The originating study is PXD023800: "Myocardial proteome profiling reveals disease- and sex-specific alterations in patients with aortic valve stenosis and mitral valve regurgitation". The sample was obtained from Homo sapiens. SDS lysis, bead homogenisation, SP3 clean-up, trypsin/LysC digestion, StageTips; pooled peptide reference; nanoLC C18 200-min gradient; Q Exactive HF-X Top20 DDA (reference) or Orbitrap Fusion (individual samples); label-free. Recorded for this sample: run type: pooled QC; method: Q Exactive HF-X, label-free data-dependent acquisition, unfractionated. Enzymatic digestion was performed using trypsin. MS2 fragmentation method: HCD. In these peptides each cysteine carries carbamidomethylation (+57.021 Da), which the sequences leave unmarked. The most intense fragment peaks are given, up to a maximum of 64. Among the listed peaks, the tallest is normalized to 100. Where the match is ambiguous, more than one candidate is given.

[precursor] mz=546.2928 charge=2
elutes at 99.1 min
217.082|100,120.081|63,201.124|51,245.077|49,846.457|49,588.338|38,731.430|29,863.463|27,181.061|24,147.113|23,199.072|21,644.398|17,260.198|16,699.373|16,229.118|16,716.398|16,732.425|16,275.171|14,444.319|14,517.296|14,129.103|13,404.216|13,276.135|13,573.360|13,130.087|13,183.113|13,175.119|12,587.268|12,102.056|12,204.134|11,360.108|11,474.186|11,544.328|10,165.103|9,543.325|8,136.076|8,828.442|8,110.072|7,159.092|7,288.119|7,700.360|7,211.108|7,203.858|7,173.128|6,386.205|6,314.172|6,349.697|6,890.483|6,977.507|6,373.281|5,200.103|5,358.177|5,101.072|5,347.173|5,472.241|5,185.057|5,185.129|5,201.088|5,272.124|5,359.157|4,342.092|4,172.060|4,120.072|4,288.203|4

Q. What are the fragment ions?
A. 147.11 -> y1; 204.13 -> y2; 275.17 -> y3; 404.22 -> y4; 517.30 -> y5; 588.34 -> y6; 716.40 -> y7; 863.46 -> y8; 229.12 -> b2; 129.10 -> y1-H2O; 130.09 -> y1-NH3; 386.21 -> y4-H2O; 699.37 -> y7-NH3; 349.70 -> y7-H2O++; 211.11 -> b2-H2O; 358.18 -> b3-H2O; 102.06 -> a1; 201.12 -> a2; 314.17 -> int ALE; 347.17 -> int FQA; 101.07 -> immonium Q; 120.08 -> immonium F

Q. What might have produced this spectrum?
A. EVFQALEAGK, 0.99
Further peaks fit a co-eluting peptide: DEDSAEALLK/2 at m/z 545.77, with 245.08 -> b2; 260.20 -> y2; 373.28 -> y3; 444.32 -> y4; 573.36 -> y5; 644.40 -> y6; 731.43 -> y7; 846.46 -> y8